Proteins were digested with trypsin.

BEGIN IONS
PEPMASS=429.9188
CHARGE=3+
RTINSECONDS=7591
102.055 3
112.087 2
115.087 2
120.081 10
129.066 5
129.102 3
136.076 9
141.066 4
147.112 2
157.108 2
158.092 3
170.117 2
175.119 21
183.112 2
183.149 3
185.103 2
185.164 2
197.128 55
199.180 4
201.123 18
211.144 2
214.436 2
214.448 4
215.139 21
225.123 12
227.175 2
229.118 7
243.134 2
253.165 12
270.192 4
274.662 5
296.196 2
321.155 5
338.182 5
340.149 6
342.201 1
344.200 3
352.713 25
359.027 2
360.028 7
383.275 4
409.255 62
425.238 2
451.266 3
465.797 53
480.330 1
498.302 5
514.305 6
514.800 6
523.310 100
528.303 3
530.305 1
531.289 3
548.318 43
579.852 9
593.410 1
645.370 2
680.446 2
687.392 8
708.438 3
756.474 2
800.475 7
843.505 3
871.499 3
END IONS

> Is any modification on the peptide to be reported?
No modifications to list.

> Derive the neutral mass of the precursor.
Mass (neutral) 1286.735 Da, computed as (m/z − 1.00728) × 3.

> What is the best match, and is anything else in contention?
* ELDLLRPIYR (firm, 99%)

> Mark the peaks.
- 175.119: y1
- 338.182: y2
- 451.266: y3
- 548.318: y4
- 274.662: y4 2+
- 352.713: y5 2+
- 409.255: y6 2+
- 465.797: y7 2+
- 523.310: y8 2+
- 579.852: y9 2+
- 243.134: b2
- 157.108: y1-H2O
- 158.092: y1-NH3
- 321.155: y2-NH3
- 530.305: y4-H2O
- 531.289: y4-NH3
- 687.392: y5-NH3
- 344.200: y5-NH3 2+
- 800.475: y6-NH3
- 514.305: y8-H2O 2+
- 514.800: y8-NH3 2+
- 225.123: b2-H2O
- 340.149: b3-H2O
- 102.055: a1
- 215.139: a2
- 183.149: internal PI-CO
- 199.180: internal LL-CO
- 201.123: internal LD-CO
- 211.144: internal PI
- 227.175: internal LL
- 229.118: internal LD
- 270.192: internal LR
- 342.201: internal LDL
- 383.275: internal LLR
- 480.330: internal LLRP
- 498.302: internal DLLR
- 112.087: imm. R-NH3
- 136.076: imm. Y

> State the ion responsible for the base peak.
You are looking at y8 2+ at m/z 523.310, which corresponds to the last 8 residues (DLLRPIYR), charge 2+.

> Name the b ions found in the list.
b2.